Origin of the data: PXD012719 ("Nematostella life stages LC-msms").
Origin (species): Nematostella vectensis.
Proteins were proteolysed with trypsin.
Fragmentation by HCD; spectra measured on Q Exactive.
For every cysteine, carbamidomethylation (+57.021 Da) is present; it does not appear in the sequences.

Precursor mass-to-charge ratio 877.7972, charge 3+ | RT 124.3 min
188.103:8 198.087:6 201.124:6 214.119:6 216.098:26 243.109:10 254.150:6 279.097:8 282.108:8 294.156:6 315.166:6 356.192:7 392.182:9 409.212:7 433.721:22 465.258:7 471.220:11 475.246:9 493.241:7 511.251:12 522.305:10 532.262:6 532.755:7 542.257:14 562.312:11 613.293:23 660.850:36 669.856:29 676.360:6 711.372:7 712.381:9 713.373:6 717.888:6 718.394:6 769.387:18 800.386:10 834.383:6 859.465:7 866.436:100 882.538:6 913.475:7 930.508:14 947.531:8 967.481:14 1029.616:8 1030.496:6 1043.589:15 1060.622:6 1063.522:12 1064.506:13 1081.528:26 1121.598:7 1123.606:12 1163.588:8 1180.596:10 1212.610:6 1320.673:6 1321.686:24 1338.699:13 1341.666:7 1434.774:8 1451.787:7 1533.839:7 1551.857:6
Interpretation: QSPLISHLALYDIVNTPGVAADLSH, firm, 99%
Mass error: -0.2 ppm; Protein: Malate dehydrogenase (NEMVEDRAFT_v1g248519, A7T1J0); Residues: 51-75; Taxon: Nematostella vectensis; Observed mass: 2630.370 Da; Cleavage: one end was not made by the enzyme
Peak labels:
- y2, 243.109
- y3, 356.192
- y4, 471.220
- y5, 542.257
- y6, 613.293
- y8, 769.387
- y9, 866.436
- y9(2+), 433.721
- y10, 967.481
- y11, 1081.528
- y12, 1180.596
- b2, 216.098
- b9, 947.531
- b10, 1060.622
- b12, 1338.699
- b12(2+), 669.856
- b13, 1451.787
- y11-18, 1063.522
- y11-17, 1064.506
- y11-18(2+), 532.262
- y11-17(2+), 532.755
- b2-18, 198.087
- b4-17, 409.212
- b8-17, 859.465
- b9-17, 930.508
- b10-17, 1043.589
- b12-17, 1321.686
- b12-18(2+), 660.850
- b13-17, 1434.774
- b13-17(2+), 717.888
- b14-17, 1533.839
- a2, 188.103
- internal-IS, 201.124
- internal-VN, 214.119
- internal-PGV, 254.150
- internal-YD, 279.097
- internal-VNT, 315.166
- internal-LYD, 392.182
- internal-PGVAAD, 511.251
- b13-17(2+) iso1, 718.394